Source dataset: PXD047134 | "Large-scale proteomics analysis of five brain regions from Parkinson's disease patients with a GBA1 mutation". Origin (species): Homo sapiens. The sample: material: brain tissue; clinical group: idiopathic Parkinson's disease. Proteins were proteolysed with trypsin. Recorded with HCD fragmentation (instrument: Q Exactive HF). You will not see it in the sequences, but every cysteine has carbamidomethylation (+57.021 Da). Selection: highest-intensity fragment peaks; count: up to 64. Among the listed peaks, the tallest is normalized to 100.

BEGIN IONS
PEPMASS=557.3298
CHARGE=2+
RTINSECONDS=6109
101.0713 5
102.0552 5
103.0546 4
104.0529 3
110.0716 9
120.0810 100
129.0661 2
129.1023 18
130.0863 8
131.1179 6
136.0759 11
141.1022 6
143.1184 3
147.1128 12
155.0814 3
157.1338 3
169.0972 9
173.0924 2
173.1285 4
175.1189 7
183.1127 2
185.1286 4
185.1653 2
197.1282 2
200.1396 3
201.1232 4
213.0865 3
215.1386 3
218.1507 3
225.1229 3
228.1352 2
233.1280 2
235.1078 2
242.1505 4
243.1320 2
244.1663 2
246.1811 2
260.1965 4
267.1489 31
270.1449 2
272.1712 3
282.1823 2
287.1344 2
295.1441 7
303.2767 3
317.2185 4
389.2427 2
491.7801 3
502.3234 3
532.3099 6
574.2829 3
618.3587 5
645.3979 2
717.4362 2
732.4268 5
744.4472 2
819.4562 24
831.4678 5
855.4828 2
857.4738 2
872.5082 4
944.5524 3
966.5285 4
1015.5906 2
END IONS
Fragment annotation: y(1) at 147.1128; y(2) at 260.1965; y(3) at 389.2427; y(4) at 502.3234; y(6) at 744.4472; y(7) at 872.5082; b(2) at 242.1505; y(1)-H2O at 129.1023; y(1)-NH3 at 130.0863; y(7)-NH3 at 855.4828; y(8)-H2O²⁺ at 491.7801; b(2)-NH3 at 225.1229; Q immonium at 101.0713; E immonium at 102.0552
Possible identities:
- LQQEILELK | 0.90
Molecular formula: C50H88N12O16
Monoisotopic mass: 1112.6441 Da
Precursor mass error: +0.8 ppm
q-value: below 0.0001
Protein match: Janus kinase and microtubule-interacting protein 1 (JAKMIP1, Q96N16)
Protein's organism: Homo sapiens
Precursor neutral mass: 1112.645 Da